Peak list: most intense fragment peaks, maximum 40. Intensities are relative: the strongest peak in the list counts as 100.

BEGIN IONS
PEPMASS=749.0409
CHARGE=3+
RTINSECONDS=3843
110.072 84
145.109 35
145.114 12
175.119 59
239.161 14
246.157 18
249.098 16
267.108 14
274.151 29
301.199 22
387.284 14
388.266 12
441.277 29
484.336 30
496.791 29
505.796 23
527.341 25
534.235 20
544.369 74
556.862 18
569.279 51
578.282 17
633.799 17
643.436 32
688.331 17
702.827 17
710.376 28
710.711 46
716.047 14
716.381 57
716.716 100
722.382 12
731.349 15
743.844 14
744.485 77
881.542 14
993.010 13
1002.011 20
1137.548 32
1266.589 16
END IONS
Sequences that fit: {"[iTRAQ4plex]-EMEK[iTRAQ4plex]S[Phospho]FDEHTVPK[iTRAQ4plex]R": "99%"}
PTMs: an iTRAQ 4-plex tag on the N-terminus, an iTRAQ 4-plex tag on K4, phosphorylation on S5 and an iTRAQ 4-plex tag on K13; Chemical formula: C86[13C]9H154N24[15N]3O31PS; Calculated monoisotopic mass: 2244.0975 Da; Error: +1.5 ppm; Matched intensity: 72%; Backbone bonds with an ion: 8 of 13; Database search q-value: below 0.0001; From protein: Supervillin (Svil, Q8K4L3); Residues: 662-675; Species: Mus musculus; Neutral mass: 2244.101 Da; Stretches of unproven order: M2-E3, K4-D7, P12-K13
Annotated peaks:
ion	m/z
immonium H	110.07
tag ion	145.11
y1	175.12
a1	246.16
internal EH-H2O	249.10
internal EH	267.11
b1	274.15
y6^2	441.28
y7-H2O^2	496.79
y7^2	505.80
y3-NH3	527.34
b3	534.24
y3	544.37
b7-H3PO4^2	569.28
b8-H3PO4^2	633.80
y4	643.44
parent-H3PO4^3	716.38
parent-H3PO4^3 13C	716.72
y5	744.49
y6	881.54
b7-H3PO4	1137.55
b8-H3PO4	1266.59

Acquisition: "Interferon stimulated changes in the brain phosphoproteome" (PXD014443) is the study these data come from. This sample is of Mus musculus origin. Experimental condition: material: primary astrocytes; extract: singly phosphorylated peptides; fraction: 2. Digestion enzyme: trypsin. Recorded on Q Exactive.